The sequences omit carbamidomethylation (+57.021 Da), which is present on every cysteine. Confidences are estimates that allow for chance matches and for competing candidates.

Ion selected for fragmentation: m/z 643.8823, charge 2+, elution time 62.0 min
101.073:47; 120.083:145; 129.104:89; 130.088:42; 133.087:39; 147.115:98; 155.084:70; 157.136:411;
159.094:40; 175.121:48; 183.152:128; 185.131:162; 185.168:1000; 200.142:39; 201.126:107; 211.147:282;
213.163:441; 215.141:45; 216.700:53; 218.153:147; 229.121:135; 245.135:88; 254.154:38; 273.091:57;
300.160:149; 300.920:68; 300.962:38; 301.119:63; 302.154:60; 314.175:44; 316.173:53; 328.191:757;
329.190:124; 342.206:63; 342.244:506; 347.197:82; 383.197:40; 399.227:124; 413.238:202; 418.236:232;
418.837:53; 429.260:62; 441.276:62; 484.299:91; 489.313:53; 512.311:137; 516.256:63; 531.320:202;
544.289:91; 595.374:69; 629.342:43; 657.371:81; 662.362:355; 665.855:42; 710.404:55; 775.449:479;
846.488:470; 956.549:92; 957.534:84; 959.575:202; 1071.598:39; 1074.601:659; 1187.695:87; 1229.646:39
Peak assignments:
  129.104 y1-H2O
  130.088 y1-NH3
  147.115 y1
  157.136 internal LA-CO
  185.131 internal LA
  185.168 a2
  200.142 y2-H2O
  201.126 y2-NH3
  213.163 b2
  218.153 y2
  229.121 internal LD
  245.135 internal IM
  300.160 internal DLA
  314.175 internal IAE
  316.173 internal AIM
  328.191 b3
  329.190 y3-H2O
  342.206 internal LDL
  347.197 y3
  418.236 y4
  429.260 internal LAIM
  441.276 b4
  512.311 b5
  531.320 y5
  662.362 y6
  775.449 y7
  846.488 y8
  959.575 y9
  1074.601 y10
  1187.695 y11
Putative peptide: VLDLAIMIAEAK 99%
Theoretical neutral mass: 1285.7316 Da
Cleavages seen: 11 of 11
Precursor neutral mass: 1285.750 Da

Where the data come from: Experimental condition: material: bacterial cells; medium: meat simulation medium; time: exponential growth phase. Cleaved with trypsin. Tandem mass spectra were obtained on Q Exactive HF-X by means of HCD fragmentation.